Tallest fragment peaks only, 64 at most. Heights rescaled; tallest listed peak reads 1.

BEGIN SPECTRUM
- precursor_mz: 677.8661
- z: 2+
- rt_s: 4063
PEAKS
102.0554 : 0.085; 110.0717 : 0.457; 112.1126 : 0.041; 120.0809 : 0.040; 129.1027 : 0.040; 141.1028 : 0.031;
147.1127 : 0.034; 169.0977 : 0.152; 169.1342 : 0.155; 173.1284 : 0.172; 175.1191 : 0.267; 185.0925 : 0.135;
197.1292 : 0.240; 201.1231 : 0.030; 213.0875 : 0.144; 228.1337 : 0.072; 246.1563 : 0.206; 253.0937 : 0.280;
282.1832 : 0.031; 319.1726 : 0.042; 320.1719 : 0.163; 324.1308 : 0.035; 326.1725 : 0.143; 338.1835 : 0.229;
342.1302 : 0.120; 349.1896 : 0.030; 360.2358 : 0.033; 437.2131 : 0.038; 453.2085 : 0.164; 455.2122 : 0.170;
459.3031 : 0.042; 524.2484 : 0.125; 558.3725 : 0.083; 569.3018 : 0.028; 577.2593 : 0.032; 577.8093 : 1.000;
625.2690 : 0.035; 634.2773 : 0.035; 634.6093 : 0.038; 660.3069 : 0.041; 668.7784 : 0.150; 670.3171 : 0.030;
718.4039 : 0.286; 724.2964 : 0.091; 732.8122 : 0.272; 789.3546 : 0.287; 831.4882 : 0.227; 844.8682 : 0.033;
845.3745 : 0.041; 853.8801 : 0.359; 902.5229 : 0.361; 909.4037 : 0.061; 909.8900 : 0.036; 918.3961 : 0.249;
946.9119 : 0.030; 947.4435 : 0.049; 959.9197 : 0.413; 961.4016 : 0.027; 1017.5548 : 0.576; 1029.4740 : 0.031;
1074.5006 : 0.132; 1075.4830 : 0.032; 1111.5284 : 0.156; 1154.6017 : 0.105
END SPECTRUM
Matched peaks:
110.07,imm H
173.13,a2
175.12,y1
201.12,b2
253.09,internal HD
319.17,b6^2
320.17,b3-H2O
324.13,internal HDA
338.18,b3
360.24,y2
437.21,internal LHDA
453.21,b4
459.30,y3
524.25,b5
558.37,y4
569.30,y9-NH3^2
577.81,y9^2
718.40,y5
831.49,y6
902.52,y7
1017.55,y8
1154.60,y9
ID: SLHDALC[+57.0215]VVK[+57.0215]R
Certainty: possible, 45%
Could also be: SIHDALC[+57.0215]VVK[+57.0215]R - possible, 45%
I/L variants: identical fragment masses.
Observed mass: 1353.718 Da

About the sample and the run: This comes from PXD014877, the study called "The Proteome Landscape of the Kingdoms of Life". Recorded for this sample: organism: Gallus gallus; fraction: high-pH fraction 7. Peptides were produced with trypsin as the protease. The measurements used Q Exactive as the mass spectrometer and HCD for fragmentation.